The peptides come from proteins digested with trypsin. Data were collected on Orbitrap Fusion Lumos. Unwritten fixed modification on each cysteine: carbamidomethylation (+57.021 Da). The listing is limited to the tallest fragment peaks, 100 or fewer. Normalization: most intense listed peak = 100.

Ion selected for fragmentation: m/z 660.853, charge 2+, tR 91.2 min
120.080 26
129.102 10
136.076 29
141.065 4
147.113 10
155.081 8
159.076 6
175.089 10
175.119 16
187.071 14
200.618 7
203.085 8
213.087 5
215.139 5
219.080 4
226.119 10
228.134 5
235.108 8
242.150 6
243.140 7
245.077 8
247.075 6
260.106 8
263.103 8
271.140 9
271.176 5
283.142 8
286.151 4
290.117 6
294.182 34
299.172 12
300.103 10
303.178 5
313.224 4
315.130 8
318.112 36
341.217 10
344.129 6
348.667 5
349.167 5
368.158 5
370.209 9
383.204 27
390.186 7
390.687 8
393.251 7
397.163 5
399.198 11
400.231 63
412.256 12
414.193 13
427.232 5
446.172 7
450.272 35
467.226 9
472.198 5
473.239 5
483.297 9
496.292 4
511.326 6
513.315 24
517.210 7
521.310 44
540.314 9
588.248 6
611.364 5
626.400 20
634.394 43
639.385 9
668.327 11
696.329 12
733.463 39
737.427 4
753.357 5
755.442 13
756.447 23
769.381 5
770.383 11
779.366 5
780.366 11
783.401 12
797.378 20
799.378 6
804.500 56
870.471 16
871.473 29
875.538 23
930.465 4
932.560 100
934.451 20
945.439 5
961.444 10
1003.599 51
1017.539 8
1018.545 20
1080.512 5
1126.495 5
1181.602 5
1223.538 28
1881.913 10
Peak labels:
- 932.560: y10
- 804.500: y8
- 1003.599: y11
- 521.310: y5
- 634.394: y6
- 733.463: y7
- 318.112: b3
- 450.272: y4
- 294.182: y2
- 120.080: immonium F
- 875.538: y9
- 187.071: b2
- 299.172: int(GAAV)
- 300.103: b3-H2O
- 147.113: y1
- 341.217: int(VIAG)
- 175.089: int(MA-CO)
- 129.102: y1-H2O
- 271.140: int(AGAA)
- 203.085: int(MA)
- 260.106: int(MAG)
- 517.210: b6
- 393.251: y3
- 446.172: b5
- 242.150: int(AAV)
- 159.076: a2
- 290.117: a3
- 588.248: b7
- 247.075: int(DM)
- 228.134: int(AGV)
- 219.080: int(DM-CO)
Sequence: ADMAGAAVIAGVFK (firm, 99%)
Molecular formula: C59H97N15O17S | Calculated monoisotopic mass: 1319.6908 Da | Bond coverage: 12 of 13 | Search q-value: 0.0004 | Peptide ends: one end was not made by the enzyme | Stretches of unproven order: A1-D2